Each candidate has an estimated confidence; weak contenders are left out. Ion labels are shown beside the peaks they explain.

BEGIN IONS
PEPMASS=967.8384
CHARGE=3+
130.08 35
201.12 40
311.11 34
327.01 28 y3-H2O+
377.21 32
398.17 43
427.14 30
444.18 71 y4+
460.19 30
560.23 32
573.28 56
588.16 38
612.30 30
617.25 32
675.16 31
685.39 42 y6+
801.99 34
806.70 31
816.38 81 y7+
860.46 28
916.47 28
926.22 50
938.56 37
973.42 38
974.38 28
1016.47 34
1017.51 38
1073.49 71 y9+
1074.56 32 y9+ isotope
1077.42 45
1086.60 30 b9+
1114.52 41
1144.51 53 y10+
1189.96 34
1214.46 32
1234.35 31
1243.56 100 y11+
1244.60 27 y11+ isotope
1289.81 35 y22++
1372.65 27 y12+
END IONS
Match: LLPVNSEFWPFAQEVAEQMLQVGIR
Chance of being right: 90%
Precursor error: +1.3 ppm
Matched intensity: 38%
Bond coverage: 9 of 24
Protein: Threonine--tRNA ligase (thrS, Q115S7)
Residues: 514-538
Observed mass: 2900.493 Da

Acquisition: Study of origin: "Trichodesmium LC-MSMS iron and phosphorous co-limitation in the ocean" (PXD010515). Sample species: Trichodesmium erythraeum IMS101. Sample conditions: strain: IMS101. Digestion was done with trypsin. The instrument used was Orbitrap Fusion. MS2 resolution: low (0.5 m/z tolerance).